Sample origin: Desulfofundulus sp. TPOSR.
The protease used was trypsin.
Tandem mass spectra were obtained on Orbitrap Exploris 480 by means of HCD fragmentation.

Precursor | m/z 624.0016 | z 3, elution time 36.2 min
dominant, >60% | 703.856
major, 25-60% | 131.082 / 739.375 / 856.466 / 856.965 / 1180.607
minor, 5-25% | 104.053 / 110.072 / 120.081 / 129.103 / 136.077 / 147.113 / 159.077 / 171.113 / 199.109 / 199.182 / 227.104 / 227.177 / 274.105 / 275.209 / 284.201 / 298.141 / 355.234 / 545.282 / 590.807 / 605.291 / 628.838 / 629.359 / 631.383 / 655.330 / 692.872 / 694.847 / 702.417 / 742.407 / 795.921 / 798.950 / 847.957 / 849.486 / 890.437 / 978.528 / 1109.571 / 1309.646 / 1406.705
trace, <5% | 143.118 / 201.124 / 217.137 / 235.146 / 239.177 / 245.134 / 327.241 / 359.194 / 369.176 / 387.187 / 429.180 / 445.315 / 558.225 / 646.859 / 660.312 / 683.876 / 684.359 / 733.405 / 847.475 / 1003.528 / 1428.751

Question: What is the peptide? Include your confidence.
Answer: SADLVQVLREVDNFHK (prob. 99%)

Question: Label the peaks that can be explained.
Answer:
* 110.07 = H immonium
* 120.08 = F immonium
* 129.10 = y1-H2O
* 131.08 = a2
* 147.11 = y1
* 159.08 = b2
* 274.11 = b3
* 359.19 = a4
* 369.18 = b4-H2O
* 387.19 = b4
* 545.28 = y4
* 628.84 = y10(2+)
* 660.31 = y5
* 684.36 = y11-NH3(2+)
* 692.87 = y11(2+)
* 733.41 = y12-H2O(2+)
* 742.41 = y12(2+)
* 798.95 = y13(2+)
* 847.96 = y14-NH3(2+)
* 856.47 = y14(2+)
* 856.97 = y14(2+) iso1

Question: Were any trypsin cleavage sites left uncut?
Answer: 1 skipped, after R9.

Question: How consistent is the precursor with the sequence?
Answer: Expected m/z 623.9988; deviation +4.5 ppm.

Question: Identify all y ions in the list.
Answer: y1, y4, y5, y10, y11, y12, y13 and y14.